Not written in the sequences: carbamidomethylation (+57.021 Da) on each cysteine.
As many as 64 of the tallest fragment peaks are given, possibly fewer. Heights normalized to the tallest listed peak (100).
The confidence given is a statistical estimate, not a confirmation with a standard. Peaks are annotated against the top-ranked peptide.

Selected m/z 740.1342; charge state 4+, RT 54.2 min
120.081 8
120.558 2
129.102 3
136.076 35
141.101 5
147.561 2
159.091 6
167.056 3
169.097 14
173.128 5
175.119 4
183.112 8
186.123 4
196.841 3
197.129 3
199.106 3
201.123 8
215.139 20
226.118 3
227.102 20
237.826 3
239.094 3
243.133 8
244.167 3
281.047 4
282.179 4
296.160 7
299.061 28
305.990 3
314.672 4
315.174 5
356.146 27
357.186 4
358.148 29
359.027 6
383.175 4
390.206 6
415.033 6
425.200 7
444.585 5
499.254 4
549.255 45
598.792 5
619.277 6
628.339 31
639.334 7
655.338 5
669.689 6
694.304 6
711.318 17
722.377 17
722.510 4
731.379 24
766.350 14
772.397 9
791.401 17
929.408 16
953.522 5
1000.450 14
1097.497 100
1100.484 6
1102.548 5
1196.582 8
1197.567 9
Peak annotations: 175.119: y1 +R | 390.206: y3 +SQ | 619.277: y5 +ND | 766.350: y6 +F | 929.408: y7 +Y | 1000.450: y8 +A | 1097.497: y9 +P | 549.255: y9 2+ | 1196.582: y10 +V | 598.792: y10 2+ | 243.133: b2 +EI | 731.379: b14 2+ | 296.160: b3-H2O | 425.200: b4-H2O | 772.397: b7-H2O | 722.377: b14-H2O 2+ | 215.139: a2 | 141.101: internal PA-CO | 169.097: internal PA | 173.128: internal TV-CO | 183.112: internal TV-H2O | 186.123: internal GK | 197.129: internal VP | 201.123: internal TV | 120.081: immonium F | 136.076: immonium Y
Possible peptides:
1. EIAEAYLGKTVTNAVVTVPAYFNDSQR with an M+1 precursor, 0.90
Mods: none | Bond coverage: 10 of 26 | Protein's organism: Homo sapiens | Order not shown by the fragments: E1-I2, A3-A14, V15-T17, N23-D24, S25-Q26

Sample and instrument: The sample originates from Homo sapiens. Proteins were digested with trypsin. Frag. method: HCD.